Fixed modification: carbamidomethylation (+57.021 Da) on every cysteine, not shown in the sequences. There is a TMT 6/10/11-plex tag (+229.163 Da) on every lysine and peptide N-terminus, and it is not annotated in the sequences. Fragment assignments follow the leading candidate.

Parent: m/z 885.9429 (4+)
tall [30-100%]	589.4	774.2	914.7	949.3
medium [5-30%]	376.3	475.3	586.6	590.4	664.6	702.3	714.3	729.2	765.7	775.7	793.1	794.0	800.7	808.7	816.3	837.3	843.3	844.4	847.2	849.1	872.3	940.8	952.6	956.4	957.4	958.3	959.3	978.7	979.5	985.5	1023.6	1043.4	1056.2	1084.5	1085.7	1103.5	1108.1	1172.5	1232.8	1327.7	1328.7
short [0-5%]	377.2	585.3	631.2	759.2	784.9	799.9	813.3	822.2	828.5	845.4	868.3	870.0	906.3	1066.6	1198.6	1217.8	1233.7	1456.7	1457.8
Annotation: 376.3 = y1 +K; 475.3 = y2 +V; 589.4 = y3 +N; 979.5 = y6 +YNI; 774.2 = y11++; 978.7 = y14++ +ELS[Phospho]; 585.3 = b3 +IEI; 714.3 = b4 +E; 956.4 = b6 +EL; 1084.5 = b7 +Q; 1198.6 = b8 +N; 1327.7 = b9 +E; 664.6 = b9++; 1456.7 = b10 +E; 914.7 = b13++ +EEL; 808.7 = y12-H3PO4++; 1066.6 = b7-H2O; 949.3 = b14-H3PO4++; 1232.8 = b19-H3PO4++; 849.1 = b12-H2O++ or y12-NH3++; 377.2 = y1 isotope; 590.4 = y3 isotope; 957.4 = b6 isotope; 1328.7 = b9 isotope; 1457.8 = b10 isotope
Sequences that fit:
  IEIEELQNEEEELS[Phospho]PPLMEYNINVK | 0.98
Formula: C147[13C]8H249N32[15N]2O55PS; Calculated mass: 3539.7400 Da; Cleavages seen: 14 of 24; From protein: E3 ubiquitin-protein ligase DZIP3 (DZIP3, Q86Y13); Residues: 599-623; Protein's organism: Homo sapiens; Neutral mass: 3539.742 Da

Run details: Organism: Homo sapiens. Experimental condition: strain: HEK293T; material: cells; extract: phosphopeptide enrichment (Fe-NTA); fraction: 5. Cleaved with trypsin. Instrument: Orbitrap Fusion Lumos, CID. The fragment scans are low resolution (about ±0.5 m/z).